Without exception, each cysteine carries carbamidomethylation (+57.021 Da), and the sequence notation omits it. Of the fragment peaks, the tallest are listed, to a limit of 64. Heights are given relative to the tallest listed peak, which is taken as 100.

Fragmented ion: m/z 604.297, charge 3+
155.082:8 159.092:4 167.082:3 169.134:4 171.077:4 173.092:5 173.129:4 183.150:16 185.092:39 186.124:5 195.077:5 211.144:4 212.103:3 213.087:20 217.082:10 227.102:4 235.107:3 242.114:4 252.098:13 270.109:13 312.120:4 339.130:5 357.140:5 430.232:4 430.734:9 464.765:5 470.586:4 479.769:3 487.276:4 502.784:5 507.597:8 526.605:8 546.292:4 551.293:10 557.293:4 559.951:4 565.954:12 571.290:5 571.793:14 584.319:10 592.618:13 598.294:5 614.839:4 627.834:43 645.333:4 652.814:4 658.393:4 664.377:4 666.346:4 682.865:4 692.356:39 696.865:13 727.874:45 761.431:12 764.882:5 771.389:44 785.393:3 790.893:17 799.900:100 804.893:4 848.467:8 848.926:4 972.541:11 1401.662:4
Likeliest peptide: DPGSAESYRSPLAARYA
Reliability: 99%
Molecular formula: C78H119N23O27
Theoretical neutral mass: 1809.8646 Da
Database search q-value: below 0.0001
Observed mass: 1809.869 Da
Annotation:
155.082 8 PG internal
159.092 4 unknown
167.082 3 unknown
169.134 4 unknown
171.077 4 unknown
173.092 5 unknown
173.129 4 unknown
183.150 16 PL-CO internal
185.092 39 a2+
186.124 5 unknown
195.077 5 b2-H2O+
211.144 4 PL internal
212.103 3 unknown
213.087 20 b2+
217.082 10 ES internal
227.102 4 unknown
235.107 3 y2-H2O+
242.114 4 a3+
252.098 13 b3-H2O+
270.109 13 b3+
312.120 4 unknown
339.130 5 b4-H2O+
357.140 5 b4+
430.232 4 unknown
430.734 9 unknown
464.765 5 unknown
470.586 4 unknown
479.769 3 unknown
487.276 4 unknown
502.784 5 y9++
507.597 8 unknown
526.605 8 unknown
546.292 4 unknown
551.293 10 y5+
557.293 4 unknown
559.951 4 unknown
565.954 12 y16+++
571.290 5 unknown
571.793 14 unknown
584.319 10 y10++
592.618 13 unknown
598.294 5 precursor-H2O+++
614.839 4 unknown
627.834 43 y11++
645.333 4 unknown
652.814 4 unknown
658.393 4 unknown
664.377 4 y6+
666.346 4 unknown
682.865 4 unknown
692.356 39 y12++
696.865 13 unknown
727.874 45 y13++
761.431 12 y7+
764.882 5 unknown
771.389 44 y14++
785.393 3 unknown
790.893 17 y15-H2O++
799.900 100 y15++
804.893 4 unknown
848.467 8 y8+
848.926 4 unknown
972.541 11 unknown
1401.662 4 unknown

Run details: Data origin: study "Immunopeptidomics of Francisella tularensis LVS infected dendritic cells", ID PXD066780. No protease was used to prepare these peptides. The measurements were made on Q Exactive.